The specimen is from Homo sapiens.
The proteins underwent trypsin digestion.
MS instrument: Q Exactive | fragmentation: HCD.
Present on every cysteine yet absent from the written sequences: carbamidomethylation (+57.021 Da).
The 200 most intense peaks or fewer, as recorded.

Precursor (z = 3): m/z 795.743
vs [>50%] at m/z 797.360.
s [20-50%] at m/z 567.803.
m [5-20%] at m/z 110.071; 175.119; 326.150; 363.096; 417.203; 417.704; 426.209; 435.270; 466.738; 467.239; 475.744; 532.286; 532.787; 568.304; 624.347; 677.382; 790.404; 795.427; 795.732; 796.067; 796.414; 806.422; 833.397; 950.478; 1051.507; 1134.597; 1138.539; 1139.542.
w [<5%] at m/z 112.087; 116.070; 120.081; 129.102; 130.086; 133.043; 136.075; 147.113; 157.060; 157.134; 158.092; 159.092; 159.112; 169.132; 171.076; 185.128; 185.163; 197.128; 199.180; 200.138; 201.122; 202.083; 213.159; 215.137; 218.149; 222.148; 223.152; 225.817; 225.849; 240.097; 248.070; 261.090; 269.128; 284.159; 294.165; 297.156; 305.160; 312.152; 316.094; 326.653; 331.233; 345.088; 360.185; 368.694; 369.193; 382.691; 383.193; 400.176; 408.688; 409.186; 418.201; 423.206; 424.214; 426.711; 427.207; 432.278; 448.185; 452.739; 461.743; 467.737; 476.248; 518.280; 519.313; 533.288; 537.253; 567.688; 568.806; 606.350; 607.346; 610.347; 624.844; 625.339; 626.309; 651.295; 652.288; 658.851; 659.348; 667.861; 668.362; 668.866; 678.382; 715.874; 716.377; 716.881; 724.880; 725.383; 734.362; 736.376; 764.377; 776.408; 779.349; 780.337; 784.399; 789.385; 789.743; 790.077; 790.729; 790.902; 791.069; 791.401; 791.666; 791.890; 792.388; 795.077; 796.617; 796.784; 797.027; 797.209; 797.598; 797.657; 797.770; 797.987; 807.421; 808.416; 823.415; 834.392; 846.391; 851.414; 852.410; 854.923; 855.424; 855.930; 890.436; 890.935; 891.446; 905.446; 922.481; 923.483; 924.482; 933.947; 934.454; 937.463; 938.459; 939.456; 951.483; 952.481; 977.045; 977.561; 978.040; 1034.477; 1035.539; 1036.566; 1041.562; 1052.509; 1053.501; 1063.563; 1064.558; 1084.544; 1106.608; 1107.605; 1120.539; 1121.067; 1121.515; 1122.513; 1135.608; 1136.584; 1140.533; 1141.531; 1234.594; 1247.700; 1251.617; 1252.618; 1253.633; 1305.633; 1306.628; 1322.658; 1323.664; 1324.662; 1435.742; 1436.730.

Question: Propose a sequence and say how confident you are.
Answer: {"RHENNLSVLAISNMEASSTLAK": "99%"}

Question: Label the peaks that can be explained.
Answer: b10^2 at 567.803; b7-H2O^2 at 417.203; b9^2 at 532.286; y11 at 1138.539; b10^2 13C at 568.304; b8 at 950.478; b8-H2O^2 at 466.738; b14^2 at 790.404; y8 at 806.422; b9^2 13C at 532.787; b10 at 1134.597; H immonium at 110.071; y10 at 1051.507; y11 13C at 1139.542; b8^2 at 475.744; b7-H2O^2 13C at 417.704; b7^2 at 426.209; b11^2 at 624.347; b5^2 at 326.150; b8-H2O^2 13C at 467.239; b7-H2O at 833.397; y7 at 677.382; y9 at 937.463; b8 13C at 951.483; y1-H2O at 129.102; a8 at 922.481; y2 at 218.149; b7 at 851.414; b5 at 651.295; b11^2 13C at 624.844; y1 at 147.113; y6 at 606.350; b10^2 13C2 at 568.806; b10 13C at 1135.608; y12 at 1251.617; b12^2 13C at 668.362; b12^2 at 667.861; b9 at 1063.563; b8^2 13C at 476.248; b7^2 13C at 426.711; b14^2 13C at 790.902; p-NH3^3 at 790.077; y8 13C at 807.421; b6^2 at 382.691; a10 at 1106.608; y10 13C at 1052.509; internal-LA-CO at 157.134; y5 at 519.313; b9^2 13C2 at 533.288; a8 13C at 923.483; b13^2 at 724.880; b14^2 13C2 at 791.401; b12-H2O^2 at 658.851; b13-H2O^2 at 715.874; internal-SN at 202.083; y13 13C at 1323.664; y13 at 1322.658; y12 13C at 1252.618; b15^2 13C at 855.424; y1-NH3 at 130.086; y11-NH3 at 1121.515; b7 13C at 852.410; y9 13C at 938.459; b15^2 at 854.923; b13-H2O^2 13C at 716.377; y7 13C at 678.382; b12-H2O^2 13C at 659.348; b5^2 13C at 326.653; b16^2 at 890.436; b8-H2O^2 13C2 at 467.737; b9 13C at 1064.558; y2-NH3 at 201.122; b6 at 764.377; b8 13C2 at 952.481; y4 at 432.278; a7 at 823.415; internal-LA at 185.128; internal-ME at 261.090; y9 13C2 at 939.456; b12^2 13C2 at 668.866; b4 at 537.253; b6^2 13C at 383.193; b13^2 13C at 725.383; b13-H2O^2 13C2 at 716.881; b17^2 at 933.947; b15^2 13C2 at 855.930; b16^2 13C at 890.935; y3 at 331.233; p-H2O^3 at 789.743; y11-H2O at 1120.539; b17^2 13C at 934.454; R-NH3 immonium at 112.087; y11-NH3 13C at 1122.513; y13 13C2 at 1324.662; a10 13C at 1107.605; y12 13C2 at 1253.633; internal-TL-H2O at 197.128; b2 at 294.165; internal-TL at 215.137; a8 13C2 at 924.482; b3 at 423.206; b20^2 at 1084.544; y12-NH3 at 1234.594; y13-NH3 13C at 1306.628; y13-NH3 at 1305.633; y14 at 1435.742; y10-NH3 at 1034.477; y2-H2O at 200.138; internal-VL-CO at 185.163; internal-VL at 213.159; b4^2 at 269.128; y12^2 at 626.309

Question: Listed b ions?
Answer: b2, b3, b4, b5, b6, b7, b8, b9, b10, b11, b12, b13, b14, b15, b16, b17 and b20.